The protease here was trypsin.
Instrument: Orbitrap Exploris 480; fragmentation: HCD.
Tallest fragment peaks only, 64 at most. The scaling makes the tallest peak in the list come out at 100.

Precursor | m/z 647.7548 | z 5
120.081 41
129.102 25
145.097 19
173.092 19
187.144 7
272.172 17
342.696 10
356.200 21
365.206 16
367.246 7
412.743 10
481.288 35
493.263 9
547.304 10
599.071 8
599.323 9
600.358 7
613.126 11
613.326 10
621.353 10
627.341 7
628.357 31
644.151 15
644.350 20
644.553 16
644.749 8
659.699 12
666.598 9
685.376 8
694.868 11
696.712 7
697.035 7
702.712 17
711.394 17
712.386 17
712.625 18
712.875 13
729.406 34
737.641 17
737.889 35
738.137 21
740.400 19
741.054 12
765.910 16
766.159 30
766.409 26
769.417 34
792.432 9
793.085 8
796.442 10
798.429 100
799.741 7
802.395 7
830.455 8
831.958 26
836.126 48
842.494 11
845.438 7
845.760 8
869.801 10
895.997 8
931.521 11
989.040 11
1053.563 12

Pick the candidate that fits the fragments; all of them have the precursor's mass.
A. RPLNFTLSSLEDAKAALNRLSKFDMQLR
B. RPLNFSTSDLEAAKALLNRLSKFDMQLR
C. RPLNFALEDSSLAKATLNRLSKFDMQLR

Option: A; peptide: RPLNFTLSSLEDAKAALNRLSKFDMQLR. Matched b and y ions by option: 21 for A, 6 for B and 5 for C.

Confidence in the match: 99%
Peaks accounted for:
547.304 → y4
796.442 → y13++
831.958 → y14++
895.997 → y15++
931.521 → y16++
621.353 → y16+++
989.040 → y17++
659.699 → y17+++
1053.563 → y18++
702.712 → y18+++
740.400 → y19+++
769.417 → y20+++
798.429 → y21+++
836.126 → y22+++
869.801 → y23+++
367.246 → b3
481.288 → b4
628.357 → b5
729.406 → b6
365.206 → b6++
842.494 → b7
711.394 → b6-H2O
712.386 → b6-NH3
356.200 → b6-H2O++
412.743 → b7-H2O++
644.151 → parent-H2O^5
644.350 → parent-NH3^5
120.081 → imm. F
644.553 → parent-NH3^5 isotope
644.749 → parent-NH3^5 2nd isotope